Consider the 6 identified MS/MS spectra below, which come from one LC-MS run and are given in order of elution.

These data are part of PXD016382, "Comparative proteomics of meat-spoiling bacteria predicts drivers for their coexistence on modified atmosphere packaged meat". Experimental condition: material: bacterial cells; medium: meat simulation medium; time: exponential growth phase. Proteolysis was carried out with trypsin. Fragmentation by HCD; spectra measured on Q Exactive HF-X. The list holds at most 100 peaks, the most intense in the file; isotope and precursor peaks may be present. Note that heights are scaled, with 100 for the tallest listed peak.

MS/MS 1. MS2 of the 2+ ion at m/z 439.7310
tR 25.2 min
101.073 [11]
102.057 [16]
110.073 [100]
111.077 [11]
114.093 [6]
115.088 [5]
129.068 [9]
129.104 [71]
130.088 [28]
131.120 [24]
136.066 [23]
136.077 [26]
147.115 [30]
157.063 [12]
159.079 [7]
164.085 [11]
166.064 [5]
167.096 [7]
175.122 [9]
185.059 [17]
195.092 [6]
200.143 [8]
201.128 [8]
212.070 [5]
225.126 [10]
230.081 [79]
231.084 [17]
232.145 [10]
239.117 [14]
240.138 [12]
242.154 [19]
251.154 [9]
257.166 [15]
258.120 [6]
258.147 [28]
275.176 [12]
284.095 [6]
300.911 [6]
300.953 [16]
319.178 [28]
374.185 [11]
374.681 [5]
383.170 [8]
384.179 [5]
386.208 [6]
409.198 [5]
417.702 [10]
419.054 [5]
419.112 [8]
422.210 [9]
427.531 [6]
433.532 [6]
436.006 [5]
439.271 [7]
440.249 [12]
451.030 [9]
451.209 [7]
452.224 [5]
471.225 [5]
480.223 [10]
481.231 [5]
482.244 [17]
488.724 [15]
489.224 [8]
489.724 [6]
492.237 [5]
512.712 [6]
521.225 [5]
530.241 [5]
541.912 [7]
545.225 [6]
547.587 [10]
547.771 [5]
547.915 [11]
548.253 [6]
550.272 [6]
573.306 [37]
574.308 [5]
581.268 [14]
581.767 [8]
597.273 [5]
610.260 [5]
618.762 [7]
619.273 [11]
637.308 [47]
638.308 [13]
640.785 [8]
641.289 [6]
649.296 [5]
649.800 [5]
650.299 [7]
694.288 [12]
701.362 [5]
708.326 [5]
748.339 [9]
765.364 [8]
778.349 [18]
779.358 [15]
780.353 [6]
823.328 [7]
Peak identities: 175.122 -> y1 | 451.209 -> y3 | 550.272 -> y4 | 637.308 -> y5 | 765.364 -> y6 | 242.154 -> b2 | 573.306 -> y5-CH4SO | 748.339 -> y6-NH3 | 374.185 -> y6-H2O^2+ | 225.126 -> b2-NH3 | 101.073 -> imm. Q | 102.057 -> imm. E | 574.308 -> y5-CH4SO isotope | 638.308 -> y5 isotope
Candidate sequences:
1) LQSVM[Oxidation]ER (confidence 0.90)
Mods: oxidation on M5 | Share of listed intensity explained: 16% | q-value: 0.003 | Observed mass: 877.447 Da | Order not shown by the fragments: M5-E6

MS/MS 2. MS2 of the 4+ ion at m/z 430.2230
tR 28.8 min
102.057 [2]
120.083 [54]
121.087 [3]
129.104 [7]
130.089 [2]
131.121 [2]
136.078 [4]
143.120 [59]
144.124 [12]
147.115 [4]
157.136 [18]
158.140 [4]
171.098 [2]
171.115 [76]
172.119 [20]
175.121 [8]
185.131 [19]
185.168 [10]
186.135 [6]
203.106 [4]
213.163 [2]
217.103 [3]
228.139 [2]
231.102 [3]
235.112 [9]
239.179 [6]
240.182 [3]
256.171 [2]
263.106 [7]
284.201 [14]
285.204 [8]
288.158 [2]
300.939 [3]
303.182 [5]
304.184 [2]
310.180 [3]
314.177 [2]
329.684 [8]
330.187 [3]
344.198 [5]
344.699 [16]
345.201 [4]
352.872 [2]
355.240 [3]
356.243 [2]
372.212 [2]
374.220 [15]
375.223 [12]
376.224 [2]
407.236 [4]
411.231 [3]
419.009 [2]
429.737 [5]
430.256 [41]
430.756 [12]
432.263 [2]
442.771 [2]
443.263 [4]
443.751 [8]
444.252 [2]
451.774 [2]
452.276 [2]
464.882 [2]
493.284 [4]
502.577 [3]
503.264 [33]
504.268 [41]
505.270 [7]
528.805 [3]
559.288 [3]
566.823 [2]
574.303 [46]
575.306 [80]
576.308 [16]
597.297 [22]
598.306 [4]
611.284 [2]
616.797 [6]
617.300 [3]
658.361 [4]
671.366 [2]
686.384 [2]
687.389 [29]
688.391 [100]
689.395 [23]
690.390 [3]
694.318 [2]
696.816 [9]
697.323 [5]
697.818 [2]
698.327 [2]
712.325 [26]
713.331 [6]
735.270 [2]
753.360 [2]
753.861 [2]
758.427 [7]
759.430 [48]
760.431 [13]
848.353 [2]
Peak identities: 175.121 -> y1 | 432.263 -> y3 | 658.361 -> y5 | 329.684 -> y5^2+ | 559.288 -> y9^2+ | 616.797 -> y10^2+ | 696.816 -> y11^2+ | 464.882 -> y11^3+ | 753.360 -> y12^2+ | 502.577 -> y12^3+ | 213.163 -> b2 | 185.168 -> a2 | 102.057 -> imm. E | 330.187 -> y5^2+ isotope | 617.300 -> y10^2+ isotope | 697.323 -> y11^2+ isotope | 753.861 -> y12^2+ isotope
Candidate sequences:
1) VILC[Carbamidomethyl]DSEKDPEKER (confidence 0.90)
Mods: carbamidomethylation on C4 | Share of listed intensity explained: 6% | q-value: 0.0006 | Observed mass: 1716.863 Da | Order not shown by the fragments: V1-I2, S6-D9, P10-E11, K12-E13
Further peaks fit a co-eluting peptide: VALAEAQR (2+, m/z 429.25): 171.115 -> b2 | 284.201 -> b3 | 303.182 -> y2 | 355.240 -> b4 | 374.220 -> y3 | 503.264 -> y4 | 574.303 -> y5 | 687.389 -> y6 | 758.427 -> y7

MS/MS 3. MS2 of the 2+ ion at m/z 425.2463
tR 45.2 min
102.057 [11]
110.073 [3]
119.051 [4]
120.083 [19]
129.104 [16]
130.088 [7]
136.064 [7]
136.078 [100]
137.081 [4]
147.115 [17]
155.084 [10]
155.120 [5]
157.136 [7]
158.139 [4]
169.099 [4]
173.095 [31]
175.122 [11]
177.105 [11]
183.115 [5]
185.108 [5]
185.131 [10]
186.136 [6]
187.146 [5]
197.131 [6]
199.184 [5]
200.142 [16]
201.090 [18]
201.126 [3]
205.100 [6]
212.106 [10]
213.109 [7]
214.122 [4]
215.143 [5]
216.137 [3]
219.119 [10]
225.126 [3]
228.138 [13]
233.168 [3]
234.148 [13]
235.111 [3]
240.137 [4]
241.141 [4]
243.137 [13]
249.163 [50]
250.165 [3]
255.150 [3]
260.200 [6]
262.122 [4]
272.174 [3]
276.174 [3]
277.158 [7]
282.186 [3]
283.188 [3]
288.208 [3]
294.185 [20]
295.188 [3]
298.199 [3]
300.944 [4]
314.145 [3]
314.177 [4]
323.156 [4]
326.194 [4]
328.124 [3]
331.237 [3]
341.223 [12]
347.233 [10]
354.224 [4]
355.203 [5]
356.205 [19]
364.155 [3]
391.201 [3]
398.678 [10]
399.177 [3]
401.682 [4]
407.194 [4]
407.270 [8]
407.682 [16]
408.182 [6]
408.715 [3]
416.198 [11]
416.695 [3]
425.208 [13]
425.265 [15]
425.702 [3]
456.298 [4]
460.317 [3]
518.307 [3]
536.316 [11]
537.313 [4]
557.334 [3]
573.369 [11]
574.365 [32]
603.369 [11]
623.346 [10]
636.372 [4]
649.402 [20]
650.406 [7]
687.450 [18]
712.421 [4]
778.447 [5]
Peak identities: 147.115 -> y1 | 294.185 -> y2 | 407.270 -> y3 | 536.316 -> y4 | 649.402 -> y5 | 778.447 -> y6 | 201.090 -> b2 | 314.177 -> b3 | 129.104 -> y1-H2O | 130.088 -> y1-NH3 | 276.174 -> y2-H2O | 277.158 -> y2-NH3 | 518.307 -> y4-H2O | 173.095 -> a2 | 102.057 -> imm. E | 120.083 -> imm. F | 295.188 -> y2 isotope | 650.406 -> y5 isotope
Candidate sequences:
1) AEIEIFK (confidence 0.99)
Mods: none | Share of listed intensity explained: 24% | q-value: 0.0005 | Observed mass: 848.478 Da | Order not shown by the fragments: none

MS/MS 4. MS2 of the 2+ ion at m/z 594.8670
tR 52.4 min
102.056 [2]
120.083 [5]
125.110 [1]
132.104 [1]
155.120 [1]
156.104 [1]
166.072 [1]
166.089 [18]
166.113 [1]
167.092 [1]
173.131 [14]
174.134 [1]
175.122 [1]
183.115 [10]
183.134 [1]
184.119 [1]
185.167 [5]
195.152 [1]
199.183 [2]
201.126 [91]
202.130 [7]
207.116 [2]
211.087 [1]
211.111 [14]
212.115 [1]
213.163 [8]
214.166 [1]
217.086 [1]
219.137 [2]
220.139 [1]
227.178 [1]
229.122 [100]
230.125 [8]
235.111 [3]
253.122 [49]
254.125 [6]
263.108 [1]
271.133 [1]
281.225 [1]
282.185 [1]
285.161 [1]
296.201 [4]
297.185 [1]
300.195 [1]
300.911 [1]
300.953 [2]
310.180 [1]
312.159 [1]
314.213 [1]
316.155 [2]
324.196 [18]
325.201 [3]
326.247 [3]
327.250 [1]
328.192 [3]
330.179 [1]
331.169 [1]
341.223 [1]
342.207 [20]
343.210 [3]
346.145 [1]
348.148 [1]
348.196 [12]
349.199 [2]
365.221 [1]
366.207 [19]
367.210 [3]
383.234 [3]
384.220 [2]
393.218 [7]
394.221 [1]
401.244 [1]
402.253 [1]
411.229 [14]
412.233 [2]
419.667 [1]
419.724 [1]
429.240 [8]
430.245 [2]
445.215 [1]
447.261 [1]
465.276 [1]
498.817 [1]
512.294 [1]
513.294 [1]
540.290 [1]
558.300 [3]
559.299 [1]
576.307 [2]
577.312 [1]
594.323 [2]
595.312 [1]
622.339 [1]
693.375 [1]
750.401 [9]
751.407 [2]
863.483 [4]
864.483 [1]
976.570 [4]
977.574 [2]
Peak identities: 175.122 -> y1 | 402.253 -> y4 | 622.339 -> y6 | 693.375 -> y7 | 750.401 -> y8 | 863.483 -> y9 | 976.570 -> y10 | 213.163 -> b2 | 326.247 -> b3 | 195.152 -> b2-H2O | 185.167 -> a2 | 214.166 -> b2 isotope | 327.250 -> b3 isotope | 751.407 -> y8 isotope | 864.483 -> y9 isotope | 977.574 -> y10 isotope
Candidate sequences:
1) IVILGAGYGGLR (confidence 0.90)
Mods: none | Share of listed intensity explained: 8% | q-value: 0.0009 | Observed mass: 1187.719 Da | Order not shown by the fragments: I1-V2, G7-Y8, G9-L11

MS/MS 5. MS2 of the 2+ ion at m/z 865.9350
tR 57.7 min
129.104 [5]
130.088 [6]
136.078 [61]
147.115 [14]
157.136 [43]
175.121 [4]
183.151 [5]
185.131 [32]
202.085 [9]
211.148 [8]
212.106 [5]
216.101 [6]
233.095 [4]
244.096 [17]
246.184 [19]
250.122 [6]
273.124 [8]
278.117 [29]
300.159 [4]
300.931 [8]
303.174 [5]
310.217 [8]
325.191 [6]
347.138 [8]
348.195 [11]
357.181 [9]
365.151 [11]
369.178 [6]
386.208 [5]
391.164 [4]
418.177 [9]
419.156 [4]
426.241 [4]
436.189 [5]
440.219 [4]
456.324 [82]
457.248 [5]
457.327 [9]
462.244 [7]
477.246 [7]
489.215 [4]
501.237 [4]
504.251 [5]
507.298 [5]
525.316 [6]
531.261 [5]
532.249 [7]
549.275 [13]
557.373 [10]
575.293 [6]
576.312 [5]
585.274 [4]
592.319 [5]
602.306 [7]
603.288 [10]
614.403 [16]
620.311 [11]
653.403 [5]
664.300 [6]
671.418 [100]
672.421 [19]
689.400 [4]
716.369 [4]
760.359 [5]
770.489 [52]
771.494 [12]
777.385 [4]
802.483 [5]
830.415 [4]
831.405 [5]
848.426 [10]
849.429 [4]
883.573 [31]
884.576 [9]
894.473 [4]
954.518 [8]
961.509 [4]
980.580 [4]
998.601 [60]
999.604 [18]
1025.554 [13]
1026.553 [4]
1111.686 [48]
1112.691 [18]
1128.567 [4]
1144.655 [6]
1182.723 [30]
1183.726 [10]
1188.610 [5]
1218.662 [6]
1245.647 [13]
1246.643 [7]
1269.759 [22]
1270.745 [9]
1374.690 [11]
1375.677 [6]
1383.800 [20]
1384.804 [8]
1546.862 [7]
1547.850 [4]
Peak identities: 175.121 -> y1 | 954.518 -> y7 | 1025.554 -> y8 | 1188.610 -> y9 | 1245.647 -> y10 | 1374.690 -> y11 | 244.096 -> b2 | 357.181 -> b3 | 216.101 -> a2 | 136.078 -> imm. Y | 1026.553 -> y8 isotope | 1246.643 -> y10 isotope
Candidate sequences:
1) NELEGYAFNLYLER (confidence 0.90)
Mods: none | Share of listed intensity explained: 13% | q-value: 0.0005 | Observed mass: 1729.855 Da | Order not shown by the fragments: N1-E2, F8-E13
Further peaks fit a co-eluting peptide: AIYNSALDLVGGTPIVK (2+, m/z 866.00): 147.115 -> y1 | 185.131 -> b2 | 246.184 -> y2 | 348.195 -> b3 | 456.324 -> y4 | 462.244 -> b4 | 549.275 -> b5 | 557.373 -> y5 | 620.311 -> b6 | 671.418 -> y7 | 770.489 -> y8 | 848.426 -> b8 | 883.573 -> y9 | 961.509 -> b9 | 998.601 -> y10 | 1111.686 -> y11 | 1182.723 -> y12 | 1269.759 -> y13 | 1383.800 -> y14 | 1546.862 -> y15

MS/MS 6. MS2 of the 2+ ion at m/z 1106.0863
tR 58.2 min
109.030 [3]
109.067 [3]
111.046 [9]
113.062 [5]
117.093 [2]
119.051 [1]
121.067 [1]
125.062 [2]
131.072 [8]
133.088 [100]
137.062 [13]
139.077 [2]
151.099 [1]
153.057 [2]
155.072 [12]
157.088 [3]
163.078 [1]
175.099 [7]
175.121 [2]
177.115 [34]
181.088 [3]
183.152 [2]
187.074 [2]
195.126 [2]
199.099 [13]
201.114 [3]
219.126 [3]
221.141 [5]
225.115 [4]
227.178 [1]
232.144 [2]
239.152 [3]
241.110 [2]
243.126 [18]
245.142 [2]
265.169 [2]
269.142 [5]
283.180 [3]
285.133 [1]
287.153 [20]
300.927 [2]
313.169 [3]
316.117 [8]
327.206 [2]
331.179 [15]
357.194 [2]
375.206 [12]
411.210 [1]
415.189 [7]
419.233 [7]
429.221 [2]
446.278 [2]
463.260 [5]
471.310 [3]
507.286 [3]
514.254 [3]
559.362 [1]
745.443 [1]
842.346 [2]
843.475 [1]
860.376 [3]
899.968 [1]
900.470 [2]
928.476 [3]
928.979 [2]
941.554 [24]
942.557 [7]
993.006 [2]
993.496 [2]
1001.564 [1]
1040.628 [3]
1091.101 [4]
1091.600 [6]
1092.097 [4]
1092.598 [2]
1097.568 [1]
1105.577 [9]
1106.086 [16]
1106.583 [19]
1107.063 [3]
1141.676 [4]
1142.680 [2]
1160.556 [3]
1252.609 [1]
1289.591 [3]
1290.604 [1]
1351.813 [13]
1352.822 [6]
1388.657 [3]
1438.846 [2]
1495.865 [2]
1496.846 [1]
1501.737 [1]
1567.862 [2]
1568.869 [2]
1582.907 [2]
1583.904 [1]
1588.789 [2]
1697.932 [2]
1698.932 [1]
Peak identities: 175.121 -> y1 | 471.310 -> y4 | 1160.556 -> y10 | 1289.591 -> y11 | 1388.657 -> y12 | 1501.737 -> y13 | 1588.789 -> y14 | 899.968 -> y16^2+ | 928.476 -> y17^2+ | 993.006 -> y18^2+ | 227.178 -> b2 | 1097.568 -> prec-NH3^2+ | 1106.086 -> prec^2+ | 900.470 -> y16^2+ isotope | 928.979 -> y17^2+ isotope | 1106.583 -> prec^2+ isotope | 1290.604 -> y11 isotope
Candidate sequences:
1) LLEGPISLVEGMENEEPAKR (confidence 0.90)
Mods: none | Share of listed intensity explained: 12% | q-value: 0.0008 | Organism: Brochothrix thermosphacta | Observed mass: 2210.158 Da | Order not shown by the fragments: P5-I6, G11-E16, P17-K19